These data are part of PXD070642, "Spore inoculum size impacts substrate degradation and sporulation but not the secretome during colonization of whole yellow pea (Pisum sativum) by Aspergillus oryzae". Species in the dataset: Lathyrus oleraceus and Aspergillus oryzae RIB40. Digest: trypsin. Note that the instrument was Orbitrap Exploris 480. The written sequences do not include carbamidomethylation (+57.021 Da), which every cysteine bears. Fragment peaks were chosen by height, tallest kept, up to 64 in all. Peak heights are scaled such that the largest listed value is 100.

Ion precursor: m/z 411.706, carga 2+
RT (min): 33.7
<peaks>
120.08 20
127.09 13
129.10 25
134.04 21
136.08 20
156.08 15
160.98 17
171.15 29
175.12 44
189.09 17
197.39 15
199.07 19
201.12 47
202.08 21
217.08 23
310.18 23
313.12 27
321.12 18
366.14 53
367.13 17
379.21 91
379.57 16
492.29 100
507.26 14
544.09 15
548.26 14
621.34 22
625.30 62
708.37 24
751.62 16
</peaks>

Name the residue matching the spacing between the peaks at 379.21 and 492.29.
The peaks are 113.08 apart, matching leucine or isoleucine (L/I) with residue mass 113.08.

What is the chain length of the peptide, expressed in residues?
8 residues in total.

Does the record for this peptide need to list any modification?
None.

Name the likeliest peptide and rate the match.
1. GGSELGFR: 0.99

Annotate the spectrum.
y4 at 492.29, y3 at 379.21, y1 at 175.12, b4-18 at 313.12, y6 at 708.37, int(SE) at 217.08, y5 at 621.34, b3 at 202.08, imm(F) at 120.08, int(SE-18) at 199.07, int(SE-28) at 189.09

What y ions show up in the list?
y1, y3, y4, y5 and y6.

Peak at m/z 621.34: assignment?
That peak, m/z 621.34, is y5: the last 5 residues (ELGFR), charge 1+.

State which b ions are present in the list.
b3.